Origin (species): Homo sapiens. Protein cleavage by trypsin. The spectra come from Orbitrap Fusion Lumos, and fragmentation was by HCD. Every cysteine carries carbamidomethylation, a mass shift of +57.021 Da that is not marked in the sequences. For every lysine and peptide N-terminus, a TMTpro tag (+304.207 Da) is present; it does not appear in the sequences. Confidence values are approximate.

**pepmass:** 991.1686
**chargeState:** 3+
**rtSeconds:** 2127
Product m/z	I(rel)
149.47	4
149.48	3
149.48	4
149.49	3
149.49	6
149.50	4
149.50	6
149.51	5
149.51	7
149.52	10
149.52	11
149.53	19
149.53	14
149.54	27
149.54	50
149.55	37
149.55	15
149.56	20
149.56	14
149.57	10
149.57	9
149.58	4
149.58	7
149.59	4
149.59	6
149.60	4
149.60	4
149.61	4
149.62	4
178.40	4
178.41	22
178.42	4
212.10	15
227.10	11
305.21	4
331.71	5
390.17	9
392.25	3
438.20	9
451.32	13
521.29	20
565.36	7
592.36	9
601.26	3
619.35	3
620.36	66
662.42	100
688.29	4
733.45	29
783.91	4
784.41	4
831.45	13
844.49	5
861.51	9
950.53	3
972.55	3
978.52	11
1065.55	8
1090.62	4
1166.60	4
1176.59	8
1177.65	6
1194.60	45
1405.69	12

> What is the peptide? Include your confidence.
* SEVPNFSEPNPEYSTQQAPNK (99%)

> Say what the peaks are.
451.32 is y1, 565.36 is y2, 662.42 is y3, 331.71 is y3^2, 733.45 is y4, 861.51 is y5, 1090.62 is y7, 1177.65 is y8, 783.91 is y11^2, 1176.59 is y18^2, 392.25 is b1, 521.29 is b2, 620.36 is b3, 831.45 is b5, 978.52 is b6, 1065.55 is b7, 1194.60 is b8, 1405.69 is b10, 844.49 is y5-NH3, 972.55 is y6-NH3, 592.36 is a3, 950.53 is a6, 1166.60 is a8, 212.10 is int PN, 227.10 is int EP, 390.17 is int PEY, 438.20 is int EPNP, 601.26 is int PNPEY, 688.29 is int PNPEYS, 305.21 is cleaved tag, 784.41 is y11^2 iso1